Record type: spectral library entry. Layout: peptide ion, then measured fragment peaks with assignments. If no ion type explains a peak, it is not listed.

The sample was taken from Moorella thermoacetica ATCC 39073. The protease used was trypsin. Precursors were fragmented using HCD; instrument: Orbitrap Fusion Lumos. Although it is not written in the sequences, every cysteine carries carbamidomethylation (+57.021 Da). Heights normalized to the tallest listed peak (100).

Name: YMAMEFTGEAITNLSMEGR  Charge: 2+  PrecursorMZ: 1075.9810
1525.727 <85%> y14+;
1378.672 <71%> y13+;
1277.611 <100%> y12+;
1220.579 <22%> y11+;
1091.554 <59%> y10+;
1020.517 <45%> y9+;
907.434 <60%> y8+;
806.390 <24%> y7+;
692.350 <34%> y6+;
579.254 <26%> y5+;
366.146 <65%> b3+;
332.127 <21%> int. AME;
295.111 <30%> b2+;
267.116 <45%> a2+;
232.141 <27%> y2+;
175.119 <36%> y1+;
136.076 <43%> imm Y;
120.081 <51%> imm F
Conf.: firm, 99%

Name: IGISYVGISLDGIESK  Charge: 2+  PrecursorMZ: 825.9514
1367.696 <17%> y13+;
1280.665 <16%> y12+;
1117.608 <46%> y11+;
1018.542 <100%> y10+;
1000.527 <10%> y10-H2O+;
961.522 <16%> y9+;
848.438 <65%> y8+;
830.428 <10%> y8-H2O+;
817.445 <22%> parent-NH3++;
761.405 <16%> y7+;
648.321 <76%> y6+;
533.294 <57%> y5+;
421.211 <17%> int. GISY;
407.193 <14%> int. SYVG;
363.190 <9%> y3+;
353.219 <11%> b4-H2O+;
345.176 <12%> y3-H2O+;
284.199 <9%> b3+;
258.145 <20%> int. GIS;
251.103 <14%> int. SY;
243.134 <10%> int. IE;
240.134 <12%> int. GIS-H2O;
234.145 <15%> y2+;
223.108 <16%> int. SY-CO;
201.124 <18%> int. IS;
173.129 <10%> int. IS-CO;
171.113 <18%> b2+;
147.113 <9%> y1+;
143.118 <9%> a2+;
136.076 <35%> imm Y;
129.102 <15%> y1-H2O+
Conf.: firm, 99%